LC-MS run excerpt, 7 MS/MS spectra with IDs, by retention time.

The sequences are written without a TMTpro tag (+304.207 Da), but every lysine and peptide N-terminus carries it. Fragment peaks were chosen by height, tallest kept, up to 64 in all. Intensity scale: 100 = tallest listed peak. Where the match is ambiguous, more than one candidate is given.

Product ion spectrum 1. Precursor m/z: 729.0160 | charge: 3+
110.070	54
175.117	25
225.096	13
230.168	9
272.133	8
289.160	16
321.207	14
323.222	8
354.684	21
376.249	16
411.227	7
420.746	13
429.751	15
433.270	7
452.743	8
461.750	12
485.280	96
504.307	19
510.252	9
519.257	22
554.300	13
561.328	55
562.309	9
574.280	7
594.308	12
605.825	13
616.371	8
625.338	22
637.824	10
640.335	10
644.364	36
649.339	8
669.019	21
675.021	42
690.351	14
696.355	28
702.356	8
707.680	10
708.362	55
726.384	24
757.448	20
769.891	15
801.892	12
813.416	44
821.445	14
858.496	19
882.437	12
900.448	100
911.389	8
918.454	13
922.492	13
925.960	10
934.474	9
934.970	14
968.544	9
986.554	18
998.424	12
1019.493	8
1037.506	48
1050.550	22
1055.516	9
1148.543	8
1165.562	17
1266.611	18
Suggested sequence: AGAGM(ox)ITQHSSTAS(ph)PVNR, 99%
Fragment matches: 110.070 is imm H, 175.117 is y1, 225.096 is int. HS, 272.133 is y2-NH3, 289.160 is y2, 376.249 is b1, 433.270 is b2, 485.280 is y4, 504.307 is b3, 519.257 is y10-H3PO4^2, 554.300 is y5-H3PO4, 561.328 is b4, 594.308 is b9^2, 625.338 is y6-H3PO4, 637.824 is b10^2, 644.364 is b5-CH4SO, 690.351 is b5-H2O, 696.355 is parent-H3PO4^3, 707.680 is parent-CH4SO^3, 708.362 is b5, 726.384 is y7-H3PO4, 757.448 is b6-CH4SO, 801.892 is b14-H3PO4^2, 813.416 is y8-H3PO4, 821.445 is b6, 858.496 is b7-CH4SO, 900.448 is y9-H3PO4, 911.389 is y8, 922.492 is b7, 986.554 is b8-CH4SO, 998.424 is y9, 1037.506 is y10-H3PO4, 1050.550 is b8, 1165.562 is y11-H3PO4, 1266.611 is y12-H3PO4

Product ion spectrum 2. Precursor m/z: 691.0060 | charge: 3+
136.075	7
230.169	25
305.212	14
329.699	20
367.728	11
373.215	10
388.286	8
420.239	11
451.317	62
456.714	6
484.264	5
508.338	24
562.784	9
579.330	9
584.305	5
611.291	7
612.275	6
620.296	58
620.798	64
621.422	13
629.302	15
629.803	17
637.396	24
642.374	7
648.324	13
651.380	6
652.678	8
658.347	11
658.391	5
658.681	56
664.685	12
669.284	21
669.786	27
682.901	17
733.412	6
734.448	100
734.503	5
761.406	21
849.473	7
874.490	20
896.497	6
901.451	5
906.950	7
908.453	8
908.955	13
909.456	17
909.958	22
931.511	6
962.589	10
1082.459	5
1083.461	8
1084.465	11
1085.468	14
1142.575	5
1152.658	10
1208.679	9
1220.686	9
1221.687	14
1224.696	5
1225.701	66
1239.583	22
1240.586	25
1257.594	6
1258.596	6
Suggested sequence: RQS(ph)SSYEDPWK, 95%
Fragment matches: 136.075 is imm Y, 305.212 is whole tag, 329.699 is b3-H3PO4^2, 367.728 is y3^2, 373.215 is b4-H3PO4^2, 451.317 is y1, 456.714 is b5-H2O^2, 562.784 is b7-H3PO4^2, 620.296 is b8-H3PO4^2, 620.798 is b8-H3PO4^2 isotope, 637.396 is y2, 658.347 is parent-H3PO4^3, 658.391 is b3-H3PO4, 669.284 is b8^2, 669.786 is b8^2 isotope, 734.448 is y3, 849.473 is y4, 1239.583 is b8-H3PO4, 1240.586 is b8-H3PO4 isotope

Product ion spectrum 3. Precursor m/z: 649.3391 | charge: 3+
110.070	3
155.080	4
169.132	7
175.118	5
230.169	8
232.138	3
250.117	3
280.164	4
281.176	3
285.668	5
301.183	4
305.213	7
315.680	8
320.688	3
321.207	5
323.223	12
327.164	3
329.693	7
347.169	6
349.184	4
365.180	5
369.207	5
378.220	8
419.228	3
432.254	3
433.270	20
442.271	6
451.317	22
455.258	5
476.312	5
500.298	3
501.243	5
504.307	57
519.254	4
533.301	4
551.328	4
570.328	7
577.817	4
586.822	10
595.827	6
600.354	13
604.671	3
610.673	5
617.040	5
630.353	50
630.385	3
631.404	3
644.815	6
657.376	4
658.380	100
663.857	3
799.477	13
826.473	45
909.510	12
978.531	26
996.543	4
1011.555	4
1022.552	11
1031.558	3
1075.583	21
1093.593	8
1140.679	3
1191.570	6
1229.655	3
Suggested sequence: QAPGPPST(ph)PVPTSLGR, 98%
Fragment matches: 155.080 is int. PG, 175.118 is y1, 232.138 is y2, 305.213 is whole tag, 315.680 is y6^2, 349.184 is int. PGPP, 432.254 is y4, 433.270 is b1, 455.258 is y9-H3PO4^2, 476.312 is a2, 504.307 is b2, 533.301 is y5, 595.827 is y12-H3PO4^2, 630.353 is y6, 630.385 is a4, 644.815 is y12^2, 658.380 is b4, 826.473 is y8, 909.510 is y9-H3PO4, 996.543 is y10-H3PO4, 1022.552 is b8-H3PO4, 1093.593 is y11-H3PO4, 1191.570 is y11

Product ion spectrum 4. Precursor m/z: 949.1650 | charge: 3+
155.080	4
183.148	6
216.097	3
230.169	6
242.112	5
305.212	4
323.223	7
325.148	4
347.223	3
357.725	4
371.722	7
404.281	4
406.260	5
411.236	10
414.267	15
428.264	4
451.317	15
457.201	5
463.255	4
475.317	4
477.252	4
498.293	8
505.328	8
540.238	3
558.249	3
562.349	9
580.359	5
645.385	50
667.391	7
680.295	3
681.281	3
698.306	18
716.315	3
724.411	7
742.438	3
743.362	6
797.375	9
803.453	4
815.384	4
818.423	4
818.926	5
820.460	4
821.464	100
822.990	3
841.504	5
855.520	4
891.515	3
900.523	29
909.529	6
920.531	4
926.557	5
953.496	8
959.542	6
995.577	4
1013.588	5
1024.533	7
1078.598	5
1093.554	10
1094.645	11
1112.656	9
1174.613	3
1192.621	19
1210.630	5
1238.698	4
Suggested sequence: TVGT(ph)PIASVPGSTNTGTVPGSEK, 99%
Fragment matches: 155.080 is int. PG, 216.097 is int. TN, 242.112 is int. PGS, 305.212 is whole tag, 406.260 is b1, 411.236 is y5^2, 451.317 is y1, 457.201 is int. PGSTN, 505.328 is b2, 558.249 is int. PGSTNT, 562.349 is b3, 580.359 is y2, 645.385 is b4-H3PO4, 667.391 is y3, 724.411 is y4, 742.438 is b5-H3PO4, 743.362 is b4, 803.453 is y5-H2O, 818.423 is y14^2, 818.926 is y14^2 isotope, 821.464 is y5, 855.520 is b6-H3PO4, 920.531 is y6, 926.557 is b7-H3PO4, 953.496 is b6, 1013.588 is b8-H3PO4, 1024.533 is b7, 1078.598 is y8, 1093.554 is b8-H2O, 1112.656 is b9-H3PO4, 1192.621 is b9-H2O, 1210.630 is b9

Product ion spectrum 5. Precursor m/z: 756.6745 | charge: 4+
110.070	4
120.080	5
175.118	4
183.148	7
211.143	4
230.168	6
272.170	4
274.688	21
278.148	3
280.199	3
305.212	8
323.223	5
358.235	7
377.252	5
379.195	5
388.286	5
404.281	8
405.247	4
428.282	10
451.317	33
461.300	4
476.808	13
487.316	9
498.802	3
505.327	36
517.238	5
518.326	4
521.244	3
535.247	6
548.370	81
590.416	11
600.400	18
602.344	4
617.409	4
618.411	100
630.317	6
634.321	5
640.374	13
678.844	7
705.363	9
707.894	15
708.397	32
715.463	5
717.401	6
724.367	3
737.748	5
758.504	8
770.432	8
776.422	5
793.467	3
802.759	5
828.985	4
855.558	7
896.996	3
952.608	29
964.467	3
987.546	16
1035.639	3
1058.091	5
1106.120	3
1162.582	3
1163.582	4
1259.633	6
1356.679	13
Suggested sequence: VTIPPPSSSVAISNHVT(ph)PPPIPK, 90%; or VTIPPPSSSVAIS(ph)NHVTPPPIPK, 5%
Positional isomers that this scan does not fully resolve.
Fragment matches, assuming the first: 110.070 is imm H, 183.148 is int. IP-CO, 211.143 is int. IP, 274.688 is y2^2, 305.212 is whole tag, 379.195 is int. PPPS, 404.281 is b1, 405.247 is int. IPPP, 428.282 is y5^2, 451.317 is y1, 476.808 is y6^2, 487.316 is b2-H2O, 505.327 is b2, 518.326 is y7-H3PO4^2, 548.370 is y2, 590.416 is a3, 600.400 is b3-H2O, 618.411 is b3, 715.463 is b4, 758.504 is y4, 793.467 is y12-H3PO4^2, 802.759 is y20^3, 828.985 is y13-H3PO4^2, 855.558 is y5, 952.608 is y6, 987.546 is b17-H3PO4^2, 1035.639 is y7-H3PO4, 1106.120 is y19-H3PO4^2

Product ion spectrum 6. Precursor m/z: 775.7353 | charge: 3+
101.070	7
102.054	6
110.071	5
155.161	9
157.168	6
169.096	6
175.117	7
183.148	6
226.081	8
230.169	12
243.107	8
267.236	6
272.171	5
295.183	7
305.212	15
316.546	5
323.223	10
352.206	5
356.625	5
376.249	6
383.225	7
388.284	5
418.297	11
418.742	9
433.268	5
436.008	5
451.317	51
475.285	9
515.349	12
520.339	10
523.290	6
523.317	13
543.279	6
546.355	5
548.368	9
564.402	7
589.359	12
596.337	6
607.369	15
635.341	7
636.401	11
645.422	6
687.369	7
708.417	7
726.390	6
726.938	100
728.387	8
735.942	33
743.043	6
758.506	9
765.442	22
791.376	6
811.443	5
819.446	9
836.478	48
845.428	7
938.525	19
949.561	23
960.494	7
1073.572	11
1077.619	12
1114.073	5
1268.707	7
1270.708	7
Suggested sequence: AFLEALQNQAETSS(ph)K, 85%; or AFLEALQNQAETS(ph)SK, 10%
Positional isomers that this scan does not fully resolve.
Fragment matches, assuming the first: 101.070 is imm Q, 102.054 is imm E, 305.212 is whole tag, 376.249 is b1, 451.317 is y1, 520.339 is y2-H3PO4, 523.317 is b2, 607.369 is y3-H3PO4, 636.401 is b3, 708.417 is y4-H3PO4, 765.442 is b4, 836.478 is b5, 949.561 is b6, 1077.619 is b7

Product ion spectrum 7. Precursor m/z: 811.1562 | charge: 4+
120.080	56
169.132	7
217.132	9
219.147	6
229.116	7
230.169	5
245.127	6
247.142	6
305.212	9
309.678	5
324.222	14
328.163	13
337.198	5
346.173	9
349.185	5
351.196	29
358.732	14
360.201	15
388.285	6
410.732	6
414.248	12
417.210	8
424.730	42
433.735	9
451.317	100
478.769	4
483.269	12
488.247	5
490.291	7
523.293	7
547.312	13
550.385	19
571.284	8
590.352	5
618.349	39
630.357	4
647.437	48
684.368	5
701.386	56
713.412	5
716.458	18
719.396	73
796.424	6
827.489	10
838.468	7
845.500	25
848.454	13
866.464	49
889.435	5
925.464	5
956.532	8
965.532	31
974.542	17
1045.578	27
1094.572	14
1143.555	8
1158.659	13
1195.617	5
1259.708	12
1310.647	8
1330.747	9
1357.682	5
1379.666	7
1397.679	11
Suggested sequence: GQGATFVETDSPFTAATLAEES(ph)PVK, 98%
Fragment matches: 120.080 is imm F, 217.132 is int. PF-CO, 219.147 is int. FV-CO, 229.116 is int. VE, 245.127 is int. PF, 247.142 is int. FV, 305.212 is whole tag, 324.222 is y3^2, 328.163 is int. PFT-H2O, 346.173 is int. PFT, 358.732 is y4-H3PO4^2, 417.210 is int. PFTA, 451.317 is y1, 488.247 is int. PFTAA, 490.291 is b2, 523.293 is y7-H3PO4^2, 547.312 is b3, 550.385 is y2, 590.352 is a4, 618.349 is b4, 630.357 is y9-H3PO4^2, 647.437 is y3, 701.386 is b5-H2O, 716.458 is y4-H3PO4, 719.396 is b5, 796.424 is y4-H2O, 838.468 is a6, 845.500 is y5-H3PO4, 848.454 is b6-H2O, 866.464 is b6, 925.464 is y5-H2O, 965.532 is b7, 974.542 is y6-H3PO4, 1045.578 is y7-H3PO4, 1094.572 is b8, 1143.555 is y7, 1158.659 is y8-H3PO4, 1195.617 is b9, 1259.708 is y9-H3PO4, 1310.647 is b10, 1330.747 is y10-H3PO4, 1357.682 is y9, 1379.666 is b11-H2O, 1397.679 is b11

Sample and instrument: Phosphoproteomics runs (pSer/pThr/pTyr) of TMT-labelled multiplexed samples, acquired in several TMT batches, each fractionated before LC-MS. Sample details: fraction: 7. Digestion enzyme: trypsin. MS2 fragmentation method: HCD.